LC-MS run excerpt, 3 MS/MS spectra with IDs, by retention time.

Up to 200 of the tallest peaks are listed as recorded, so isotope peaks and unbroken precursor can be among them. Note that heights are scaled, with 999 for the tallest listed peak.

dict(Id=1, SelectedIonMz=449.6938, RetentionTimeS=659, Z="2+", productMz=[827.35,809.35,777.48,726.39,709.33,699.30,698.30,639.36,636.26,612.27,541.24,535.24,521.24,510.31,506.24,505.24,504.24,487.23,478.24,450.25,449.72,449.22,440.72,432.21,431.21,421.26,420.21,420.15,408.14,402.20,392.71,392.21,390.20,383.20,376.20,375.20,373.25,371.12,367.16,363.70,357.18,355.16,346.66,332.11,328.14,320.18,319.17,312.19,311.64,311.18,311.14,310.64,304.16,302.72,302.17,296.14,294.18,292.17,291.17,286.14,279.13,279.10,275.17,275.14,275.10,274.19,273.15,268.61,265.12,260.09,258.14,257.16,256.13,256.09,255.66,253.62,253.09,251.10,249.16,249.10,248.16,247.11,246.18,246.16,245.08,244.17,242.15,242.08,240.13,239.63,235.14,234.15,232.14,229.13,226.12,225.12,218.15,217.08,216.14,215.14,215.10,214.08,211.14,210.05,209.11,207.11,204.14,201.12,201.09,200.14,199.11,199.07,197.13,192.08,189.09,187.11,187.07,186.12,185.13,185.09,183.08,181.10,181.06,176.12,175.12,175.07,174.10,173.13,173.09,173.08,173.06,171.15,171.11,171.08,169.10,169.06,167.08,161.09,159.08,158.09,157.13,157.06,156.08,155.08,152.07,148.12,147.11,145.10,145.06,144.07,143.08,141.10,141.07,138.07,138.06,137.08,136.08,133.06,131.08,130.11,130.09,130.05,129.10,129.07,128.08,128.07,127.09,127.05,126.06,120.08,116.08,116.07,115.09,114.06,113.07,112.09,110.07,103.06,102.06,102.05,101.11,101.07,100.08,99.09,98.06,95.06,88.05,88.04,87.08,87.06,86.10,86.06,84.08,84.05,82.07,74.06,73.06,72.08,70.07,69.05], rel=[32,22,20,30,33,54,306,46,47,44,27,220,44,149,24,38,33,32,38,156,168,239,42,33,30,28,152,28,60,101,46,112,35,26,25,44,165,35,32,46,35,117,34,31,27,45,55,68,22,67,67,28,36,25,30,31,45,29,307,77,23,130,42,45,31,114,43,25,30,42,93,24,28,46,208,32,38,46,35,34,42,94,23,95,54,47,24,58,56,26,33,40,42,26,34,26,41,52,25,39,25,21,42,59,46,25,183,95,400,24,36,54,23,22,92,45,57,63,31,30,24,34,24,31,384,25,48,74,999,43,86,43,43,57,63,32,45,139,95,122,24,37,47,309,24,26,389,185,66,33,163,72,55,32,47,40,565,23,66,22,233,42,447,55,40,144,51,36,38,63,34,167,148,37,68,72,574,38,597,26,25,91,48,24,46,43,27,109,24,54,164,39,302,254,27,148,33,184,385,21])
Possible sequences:
- AEYDESGK [high]
Modified residues: none
Share of listed intensity explained: 36%
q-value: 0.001
Fragment assignments:
a2: 173.09
immonium E: 102.06
immonium Y: 136.08
y1-18: 129.10
b2: 201.09
y1: 147.11
y3: 291.17
y6: 698.30
immonium K-17: 84.08
immonium E-18: 84.05
y1-17: 130.09
y5: 535.24
y2: 204.14
y4: 420.21
immonium D: 88.04
y4-18: 402.20
y2-18: 186.12
internal-EYD: 408.14
y6+i: 699.30
a2+i: 174.10
y2-17: 187.11
y3-18: 273.15
immonium Y+i: 137.08
immonium E+i: 103.06
y7: 827.35
internal-DES: 332.11
y3+i: 292.17
y1+i: 148.12
immonium K: 101.11
b2-18: 183.08
y1-18+i: 130.11

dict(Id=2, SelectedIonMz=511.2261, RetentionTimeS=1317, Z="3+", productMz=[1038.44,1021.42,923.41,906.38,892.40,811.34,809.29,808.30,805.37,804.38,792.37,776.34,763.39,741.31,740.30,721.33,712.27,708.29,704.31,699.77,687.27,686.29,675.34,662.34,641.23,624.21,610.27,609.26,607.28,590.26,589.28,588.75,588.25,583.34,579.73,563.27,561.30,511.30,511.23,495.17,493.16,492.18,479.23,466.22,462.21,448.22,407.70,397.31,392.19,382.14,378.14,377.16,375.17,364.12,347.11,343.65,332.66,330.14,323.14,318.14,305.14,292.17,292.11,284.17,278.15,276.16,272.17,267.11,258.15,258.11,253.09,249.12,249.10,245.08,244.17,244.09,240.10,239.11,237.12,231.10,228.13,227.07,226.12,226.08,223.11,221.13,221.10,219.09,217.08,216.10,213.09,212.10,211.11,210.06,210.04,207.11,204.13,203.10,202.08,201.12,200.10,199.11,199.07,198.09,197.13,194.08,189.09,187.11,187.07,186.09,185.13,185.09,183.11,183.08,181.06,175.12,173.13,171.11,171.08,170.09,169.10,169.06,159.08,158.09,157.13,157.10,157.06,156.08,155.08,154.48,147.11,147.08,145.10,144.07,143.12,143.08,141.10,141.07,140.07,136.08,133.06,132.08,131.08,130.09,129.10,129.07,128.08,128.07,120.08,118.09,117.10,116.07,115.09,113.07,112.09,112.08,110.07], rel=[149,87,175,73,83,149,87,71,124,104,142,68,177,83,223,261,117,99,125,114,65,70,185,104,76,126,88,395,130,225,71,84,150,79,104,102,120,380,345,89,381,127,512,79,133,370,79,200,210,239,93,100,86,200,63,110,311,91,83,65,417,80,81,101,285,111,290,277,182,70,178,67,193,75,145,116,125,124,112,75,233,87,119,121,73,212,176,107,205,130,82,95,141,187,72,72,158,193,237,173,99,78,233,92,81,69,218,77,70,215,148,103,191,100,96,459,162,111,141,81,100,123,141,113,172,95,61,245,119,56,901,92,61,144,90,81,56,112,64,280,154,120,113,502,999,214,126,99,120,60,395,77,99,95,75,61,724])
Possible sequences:
- VQEHDMANQSNMK [high]
Modified residues: none
Share of listed intensity explained: 35%
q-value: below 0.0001
Fragment assignments:
y1-18: 129.10
y1: 147.11
immonium H: 110.07
y4: 479.23
y1-17: 130.09
b5^2: 305.14
b5: 609.26
parent^3: 511.23
y2: 278.15
y6: 721.33
internal-EHD: 382.14
b2: 228.13
y5-17: 590.26
b6: 740.30
y3: 392.19
internal-EHD-18: 364.12
y8: 923.41
y10^2: 588.25
y9: 1038.44
b7: 811.34
y7: 792.37
b2-17: 211.11
y8^2: 462.21
y5: 607.28
y6-17: 704.31
y10-17^2: 579.73
y12-17^2: 708.29
internal-NQS: 330.14
y9-17: 1021.42
y3-17: 375.17
y10^2+i: 588.75
b6+i: 741.31
y8-17: 906.38
y5-18: 589.28

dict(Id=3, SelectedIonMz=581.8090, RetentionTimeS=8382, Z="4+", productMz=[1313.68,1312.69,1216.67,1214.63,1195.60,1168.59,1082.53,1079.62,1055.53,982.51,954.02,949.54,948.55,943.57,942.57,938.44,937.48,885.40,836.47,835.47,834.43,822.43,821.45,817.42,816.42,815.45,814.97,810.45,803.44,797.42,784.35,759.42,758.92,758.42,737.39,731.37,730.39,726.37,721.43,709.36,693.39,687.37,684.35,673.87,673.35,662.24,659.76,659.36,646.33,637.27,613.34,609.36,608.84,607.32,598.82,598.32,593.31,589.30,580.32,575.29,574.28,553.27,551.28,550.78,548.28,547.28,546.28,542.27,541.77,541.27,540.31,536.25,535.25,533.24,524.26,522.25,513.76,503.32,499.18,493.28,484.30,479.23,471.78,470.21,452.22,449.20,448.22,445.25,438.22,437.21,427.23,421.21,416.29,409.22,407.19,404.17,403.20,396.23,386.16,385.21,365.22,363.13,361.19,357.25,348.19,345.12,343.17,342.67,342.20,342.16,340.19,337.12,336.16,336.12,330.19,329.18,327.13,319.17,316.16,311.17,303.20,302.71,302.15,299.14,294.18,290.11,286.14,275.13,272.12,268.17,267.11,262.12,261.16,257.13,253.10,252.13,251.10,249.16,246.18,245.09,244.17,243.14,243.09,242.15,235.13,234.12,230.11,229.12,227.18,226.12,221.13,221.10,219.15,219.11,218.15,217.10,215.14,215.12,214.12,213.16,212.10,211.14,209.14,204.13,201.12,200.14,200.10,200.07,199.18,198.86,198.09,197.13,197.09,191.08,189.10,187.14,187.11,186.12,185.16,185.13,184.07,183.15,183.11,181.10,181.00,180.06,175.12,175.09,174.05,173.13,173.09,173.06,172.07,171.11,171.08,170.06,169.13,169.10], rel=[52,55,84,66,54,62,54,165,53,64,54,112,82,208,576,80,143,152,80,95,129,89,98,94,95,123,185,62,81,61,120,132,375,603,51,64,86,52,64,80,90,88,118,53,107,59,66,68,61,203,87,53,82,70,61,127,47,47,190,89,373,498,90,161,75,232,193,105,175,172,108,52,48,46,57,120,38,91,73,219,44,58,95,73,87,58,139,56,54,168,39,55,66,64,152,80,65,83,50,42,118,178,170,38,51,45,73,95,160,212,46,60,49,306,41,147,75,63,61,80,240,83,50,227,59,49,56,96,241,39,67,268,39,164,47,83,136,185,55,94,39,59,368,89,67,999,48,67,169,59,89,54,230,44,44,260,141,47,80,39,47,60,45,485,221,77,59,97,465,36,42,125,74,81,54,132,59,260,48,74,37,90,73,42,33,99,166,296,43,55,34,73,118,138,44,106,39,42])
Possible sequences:
- NFVGDYIGLEHHPTLQSLVGK [high]
Modified residues: none
Share of listed intensity explained: 31%
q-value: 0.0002
Fragment assignments:
a2: 234.12
y14^2: 758.42
y9: 942.57
y2: 204.13
y14^2+i: 758.92
internal-GDY: 336.12
b2: 262.12
y2-18: 186.12
internal-VGD: 272.12
y3: 303.20
y9+i: 943.57
y15^2: 814.97
b3: 361.19
internal-GLEH: 437.21
y10: 1079.62
internal-LQS: 329.18
y14^2+2i: 759.42
y10^2: 540.31
y12^2: 673.35
y9^2: 471.78
b2-17: 245.09
y5: 503.32
y11: 1216.67
y11^2: 608.84
internal-LQS-18: 311.17
internal-EHH: 404.17
a2+i: 235.13
y4: 416.29
y18^2: 982.51
internal-GDY+i: 337.12
y2-17: 187.11
internal-GDYI: 449.20
y17^2: 954.02
internal-GLEH+i: 438.22
y20^3: 737.39
internal-EHH-18: 386.16
b5: 533.24
internal-LQS+i: 330.19

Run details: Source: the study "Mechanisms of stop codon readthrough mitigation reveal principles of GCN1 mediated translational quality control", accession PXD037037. Organisms in this study: Caenorhabditis elegans and Homo sapiens. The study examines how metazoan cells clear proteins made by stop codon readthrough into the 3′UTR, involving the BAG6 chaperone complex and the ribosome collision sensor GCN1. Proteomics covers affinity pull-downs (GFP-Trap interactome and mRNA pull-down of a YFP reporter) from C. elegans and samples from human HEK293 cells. Protein cleavage by trypsin. Tandem mass spectra were obtained on Q Exactive HF by means of HCD fragmentation.